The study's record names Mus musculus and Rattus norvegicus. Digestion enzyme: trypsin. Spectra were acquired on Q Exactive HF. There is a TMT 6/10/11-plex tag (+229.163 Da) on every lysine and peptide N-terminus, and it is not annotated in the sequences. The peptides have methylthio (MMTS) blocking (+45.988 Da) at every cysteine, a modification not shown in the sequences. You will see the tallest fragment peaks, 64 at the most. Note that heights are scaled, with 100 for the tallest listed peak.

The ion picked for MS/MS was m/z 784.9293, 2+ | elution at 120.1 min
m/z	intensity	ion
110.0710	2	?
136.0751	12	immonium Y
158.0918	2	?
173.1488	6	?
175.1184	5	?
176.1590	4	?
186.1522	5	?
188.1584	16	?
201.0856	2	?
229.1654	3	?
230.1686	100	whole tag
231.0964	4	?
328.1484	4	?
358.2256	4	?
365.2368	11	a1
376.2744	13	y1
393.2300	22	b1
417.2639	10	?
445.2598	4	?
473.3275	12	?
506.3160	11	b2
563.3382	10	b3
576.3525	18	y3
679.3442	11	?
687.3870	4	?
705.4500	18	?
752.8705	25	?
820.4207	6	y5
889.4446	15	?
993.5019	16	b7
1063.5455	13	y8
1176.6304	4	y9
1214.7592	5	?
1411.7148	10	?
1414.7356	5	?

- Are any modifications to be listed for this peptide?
  No, there is none to report.

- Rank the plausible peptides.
  YIGSVEDAEK 0.99
Apparently also in the isolation window: AGSLESDGCPK, charge 2, m/z 784.39; its peaks: 358.2256 is b2 | 445.2598 is b3 | 473.3275 is y2 | 679.3442 is y4 | 687.3870 is b5 | 889.4446 is b7